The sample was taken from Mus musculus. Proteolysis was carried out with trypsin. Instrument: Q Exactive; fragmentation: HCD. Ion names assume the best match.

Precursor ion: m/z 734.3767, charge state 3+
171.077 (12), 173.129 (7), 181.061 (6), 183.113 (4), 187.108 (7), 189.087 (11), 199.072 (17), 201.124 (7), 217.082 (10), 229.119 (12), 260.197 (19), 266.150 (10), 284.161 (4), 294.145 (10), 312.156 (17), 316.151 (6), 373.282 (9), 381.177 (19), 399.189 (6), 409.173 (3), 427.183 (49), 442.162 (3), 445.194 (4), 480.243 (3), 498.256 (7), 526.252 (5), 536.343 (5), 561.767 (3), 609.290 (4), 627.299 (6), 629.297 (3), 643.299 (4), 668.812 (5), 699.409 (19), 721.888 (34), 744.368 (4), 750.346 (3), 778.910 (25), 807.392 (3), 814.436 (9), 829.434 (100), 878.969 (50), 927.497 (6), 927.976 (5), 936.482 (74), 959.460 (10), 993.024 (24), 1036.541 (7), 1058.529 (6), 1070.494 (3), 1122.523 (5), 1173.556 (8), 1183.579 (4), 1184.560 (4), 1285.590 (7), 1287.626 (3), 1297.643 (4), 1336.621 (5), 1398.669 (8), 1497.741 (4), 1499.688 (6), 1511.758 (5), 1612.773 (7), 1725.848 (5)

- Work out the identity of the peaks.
  y13(2+) (829.434) | y15(2+) (936.482) | y14(2+) (878.969) | b4-18 (427.183) | y11(2+) (721.888) | y12(2+) (778.910) | y16(2+) (993.024) | y5 (699.409) | y2 (260.197) | b3-18 (312.156) | b2-18 (199.072) | int LD (229.119) | a2 (189.087) | b2 (217.082) | y3 (373.282) | y6 (814.436) | y17(2+) (1036.541) | int SL-28 (173.129) | int SL (201.124) | b6-18 (627.299) | int SLD (316.151) | y15-17(2+) (927.976) | b5-18 (526.252) | y4 (536.343) | int PRDFID (744.368) | int SL-18 (183.113) | b4 (445.194) | b11-17(2+) (629.297) | int DYY (442.162)

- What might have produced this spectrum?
  ESLDVTNPRDFIDYYLIK (0.99)

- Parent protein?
  Cytochrome P450 2C39 (Cyp2c39, P56656), residues 253 to 270; number of other genes with the same peptide: 1.

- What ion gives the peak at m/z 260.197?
  The ion y2 accounts for m/z 260.197: the last 2 residues (IK), charge 1+.

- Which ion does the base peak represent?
  The annotation at m/z 829.434 is y13(2+), which stands for the last 13 residues (TNPRDFIDYYLIK), charge 2+.

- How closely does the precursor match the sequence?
  The theoretical value, m/z 734.3757, yields a relative error of +1.4 ppm.